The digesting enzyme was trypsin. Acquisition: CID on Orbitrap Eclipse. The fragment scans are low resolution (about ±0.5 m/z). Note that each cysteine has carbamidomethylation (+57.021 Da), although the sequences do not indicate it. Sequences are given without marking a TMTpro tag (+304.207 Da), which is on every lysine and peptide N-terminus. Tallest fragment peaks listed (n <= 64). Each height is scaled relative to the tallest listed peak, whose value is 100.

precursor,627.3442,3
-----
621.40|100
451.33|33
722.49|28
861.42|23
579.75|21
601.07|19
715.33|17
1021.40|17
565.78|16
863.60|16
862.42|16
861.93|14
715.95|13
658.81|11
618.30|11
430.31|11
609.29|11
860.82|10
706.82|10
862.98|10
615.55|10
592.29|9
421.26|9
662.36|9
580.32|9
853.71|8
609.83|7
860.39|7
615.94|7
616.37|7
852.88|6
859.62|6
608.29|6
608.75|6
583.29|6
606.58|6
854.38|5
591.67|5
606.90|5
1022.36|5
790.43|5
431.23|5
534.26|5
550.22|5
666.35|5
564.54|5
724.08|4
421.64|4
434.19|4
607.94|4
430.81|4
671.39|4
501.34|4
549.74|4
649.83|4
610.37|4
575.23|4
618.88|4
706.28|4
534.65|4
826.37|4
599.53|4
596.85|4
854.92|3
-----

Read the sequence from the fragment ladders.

Converting the precursor at m/z 627.3442 (3+) to neutral mass gives 1879.011 Da.

Start at 19.018 (water plus a proton) and follow the y series from the C-terminus:
y1 451.33: +432.31 = K(+304.21)
y2 564.54: +113.21 = L/I
y3 621.40: +56.86 = G
y4 722.49: +101.09 = T
y5 859.62: +137.13 = H
Step from the final y ion to the whole peptide (MH+): 1020.40 = residues not identified by this step

b ions: N-terminus first, starting mass one proton (1.007):
b(n) 662.36: +661.35 = residues not identified by this step
b(n) 790.43: +128.07 = Q
b(n) 861.42: +70.99 = A
b(n) 1021.40: +159.98 = C(+57.02)

These singly charged ions give only part of the sequence: [gap 661.35]QACHTGLK. Each L may be isoleucine.

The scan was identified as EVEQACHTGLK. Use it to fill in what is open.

[TMTpro]-EVE weighs 661.361, for the gap of 661.35.
Peptide mass: 1879.012 Da (calculated).

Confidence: 99%
Marked peaks:
  451.33 y1
  564.54 y2
  621.40 y3
  722.49 y4
  859.62 y5
  430.31 y5++
  609.83 y8++
  724.08 y10++
  662.36 b3
  790.43 b4
  861.42 b5
  1021.40 b6
  579.75 b7++
  658.81 b9++
  421.26 y5-H2O++
  706.82 b10-NH3++ or b10-H2O++
  1022.36 b6 isotope